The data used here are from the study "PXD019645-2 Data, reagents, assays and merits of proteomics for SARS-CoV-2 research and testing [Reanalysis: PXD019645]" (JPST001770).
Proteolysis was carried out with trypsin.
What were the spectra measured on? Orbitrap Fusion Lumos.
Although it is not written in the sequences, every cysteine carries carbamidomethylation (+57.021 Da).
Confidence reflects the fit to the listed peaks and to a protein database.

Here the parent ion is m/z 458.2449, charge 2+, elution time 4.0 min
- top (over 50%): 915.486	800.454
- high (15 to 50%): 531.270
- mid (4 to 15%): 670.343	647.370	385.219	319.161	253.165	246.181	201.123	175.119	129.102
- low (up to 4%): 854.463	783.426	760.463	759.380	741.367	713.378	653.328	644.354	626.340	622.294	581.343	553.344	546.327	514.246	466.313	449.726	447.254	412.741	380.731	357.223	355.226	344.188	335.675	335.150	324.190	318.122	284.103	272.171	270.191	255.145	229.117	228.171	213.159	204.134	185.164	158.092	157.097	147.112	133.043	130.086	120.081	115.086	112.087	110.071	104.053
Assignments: 175.119 [y1 +R], 335.150 [y2 +C], 531.270 [y4 +PV], 344.188 [y5^2+ +R], 800.454 [y6 +I], 229.117 [b2 +DI], 385.219 [b3 +R], 581.343 [b5 +PV], 741.367 [b6 +C], 158.092 [y1-17], 318.122 [y2-17], 514.246 [y4-17], 670.343 [y5-17], 335.675 [y5-17^2+], 783.426 [y6-17], 201.123 [a2], 357.223 [a3], 553.344 [a5], 713.378 [a6], 449.726 [precursor-17^2+], 915.486 [precursor], 270.191 [internal IR], 466.313 [internal IRPV], 112.087 [imm. R-17], 133.043 [imm. C(cam)]
Plausible peptides:
- DIRPVCR, 0.99
PTMs: only the fixed ones | Formula: C37H66N14O11S | Calculated monoisotopic mass: 914.4756 Da